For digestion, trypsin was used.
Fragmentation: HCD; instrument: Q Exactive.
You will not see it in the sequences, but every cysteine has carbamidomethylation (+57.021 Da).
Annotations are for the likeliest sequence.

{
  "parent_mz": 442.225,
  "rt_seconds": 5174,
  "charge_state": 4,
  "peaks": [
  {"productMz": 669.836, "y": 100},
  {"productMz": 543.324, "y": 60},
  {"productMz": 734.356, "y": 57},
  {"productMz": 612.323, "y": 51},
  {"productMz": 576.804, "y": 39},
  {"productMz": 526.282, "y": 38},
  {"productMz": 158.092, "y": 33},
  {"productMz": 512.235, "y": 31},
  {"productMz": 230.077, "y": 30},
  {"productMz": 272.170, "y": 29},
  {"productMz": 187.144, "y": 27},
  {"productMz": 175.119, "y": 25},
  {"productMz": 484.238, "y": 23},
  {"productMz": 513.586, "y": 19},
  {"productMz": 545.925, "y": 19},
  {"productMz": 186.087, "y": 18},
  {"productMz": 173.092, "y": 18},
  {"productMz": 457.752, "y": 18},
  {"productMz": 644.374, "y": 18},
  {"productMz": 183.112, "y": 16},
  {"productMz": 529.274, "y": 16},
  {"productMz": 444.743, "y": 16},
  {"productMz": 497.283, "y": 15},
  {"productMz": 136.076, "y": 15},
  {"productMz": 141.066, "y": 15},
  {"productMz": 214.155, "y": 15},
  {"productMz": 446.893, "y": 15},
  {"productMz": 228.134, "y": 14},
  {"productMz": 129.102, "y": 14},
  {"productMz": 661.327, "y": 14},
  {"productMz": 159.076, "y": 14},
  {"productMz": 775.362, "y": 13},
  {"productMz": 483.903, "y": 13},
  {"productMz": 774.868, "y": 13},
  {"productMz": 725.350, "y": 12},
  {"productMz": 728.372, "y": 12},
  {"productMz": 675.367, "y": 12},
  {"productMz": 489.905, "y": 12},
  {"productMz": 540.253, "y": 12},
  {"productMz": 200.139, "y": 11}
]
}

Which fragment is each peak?
y1 +R: 175.119
y5: 497.283
y8++ +NFR: 457.752
y9++ +H: 526.282
y10++ +T: 576.804
y11++ +A: 612.323
y12++ +D: 669.836
y12+++: 446.893
y13++ +E: 734.356
y13+++: 489.905
y14+++ +A: 513.586
b2 +IN: 228.134
y1-NH3: 158.092
y12-NH3++: 661.327
y13-H2O++: 725.350
a2: 200.139
int AT: 173.092
int NA: 186.087

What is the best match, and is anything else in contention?
INAEDATHNFRPAPGR
Estimated confidence: 0.98

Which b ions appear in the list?
b2.

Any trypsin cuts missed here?
No.

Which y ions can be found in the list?
y1, y5, y8, y9, y10, y11, y12, y13 and y14.